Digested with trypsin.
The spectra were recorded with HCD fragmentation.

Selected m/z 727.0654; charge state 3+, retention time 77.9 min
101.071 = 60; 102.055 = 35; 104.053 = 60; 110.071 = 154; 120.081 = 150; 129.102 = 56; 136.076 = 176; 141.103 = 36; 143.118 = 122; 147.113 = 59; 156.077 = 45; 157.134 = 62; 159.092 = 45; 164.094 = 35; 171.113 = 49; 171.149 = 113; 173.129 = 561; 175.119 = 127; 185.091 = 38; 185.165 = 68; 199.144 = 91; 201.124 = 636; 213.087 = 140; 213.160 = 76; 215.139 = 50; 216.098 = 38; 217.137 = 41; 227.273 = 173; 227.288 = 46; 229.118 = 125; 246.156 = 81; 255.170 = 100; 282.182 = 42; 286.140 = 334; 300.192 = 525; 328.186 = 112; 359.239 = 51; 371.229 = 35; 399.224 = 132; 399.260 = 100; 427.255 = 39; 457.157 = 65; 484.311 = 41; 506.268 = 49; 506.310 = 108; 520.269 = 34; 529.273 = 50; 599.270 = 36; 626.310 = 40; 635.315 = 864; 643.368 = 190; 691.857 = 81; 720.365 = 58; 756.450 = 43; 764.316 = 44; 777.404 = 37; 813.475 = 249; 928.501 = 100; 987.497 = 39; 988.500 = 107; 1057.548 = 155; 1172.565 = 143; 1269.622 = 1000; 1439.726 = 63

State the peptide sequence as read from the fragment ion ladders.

Precursor (3+) at m/z 727.0654: neutral mass 2178.174 Da.

y ladder as read from the C-terminus, with water plus a proton (19.018) as the base:
y1 175.119: +156.101 = R
y2 246.156: +71.037 = A
y3 359.239: +113.083 = L/I
y4 506.310: +147.071 = F
y5 643.368: +137.058 = H
y6 756.450: +113.082 = L/I
y7 813.475: +57.025 = G
y8 928.501: +115.026 = D
y9 1057.548: +129.047 = E
y10 1172.565: +115.017 = D
y11 1269.622: +97.057 = P
y13 1439.726: +170.104 = a gap, perhaps A + V, or G + L/I
The whole peptide (MH+) lies 739.46 above the last y ion, matching an unread stretch

Reading from the N-terminal end, the b series starts at a proton (1.007):
b2 201.124: +200.117 = a gap, perhaps L/I + S, or T + V
b3 300.192: +99.068 = V
b4 399.260: +99.068 = V

Across the two ladders, b 399.260 to the complement of y 1439.726: 341.20 = an unread stretch

The steps fix <200.117>VV<341.20><170.104>PDEDGLHFLAR, where a mass stands for residues that they leave open. Any L could be I.

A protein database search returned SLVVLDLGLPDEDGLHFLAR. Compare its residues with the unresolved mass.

SL accounts for the 200.117 gap (calc. 200.116).
LDL accounts for the 341.20 gap (calc. 341.195).
GL accounts for the 170.104 gap (calc. 170.106).
Total: 2178.168 Da calculated, 2178.174 Da from the precursor.

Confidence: 0.99
Peak assignments: 102.055 imm. E, 110.071 imm. H, 120.081 imm. F, 143.118 int(LG-CO), 171.113 int(LG), 171.149 int(VV-CO), 173.129 a2, 175.119 y1, 185.091 int(PD-CO), 185.165 int(LV-CO), 199.144 int(VV), 201.124 b2, 213.087 int(PD), 213.160 int(LV), 229.118 int(LD), 246.156 y2, 282.182 b3-H2O, 286.140 int(DLG), 300.192 b3, 328.186 int(VLD), 359.239 y3, 399.224 int(LDLG), 399.260 b4, 427.255 int(VVLD), 457.157 int(PDED), 506.310 y4, 520.269 y9-H2O++, 529.273 y9++, 626.310 y11-H2O++, 635.315 y11++, 643.368 y5, 691.857 y12++, 720.365 y13++, 756.450 y6, 813.475 y7, 928.501 y8, 1057.548 y9, 1172.565 y10, 1269.622 y11, 1439.726 y13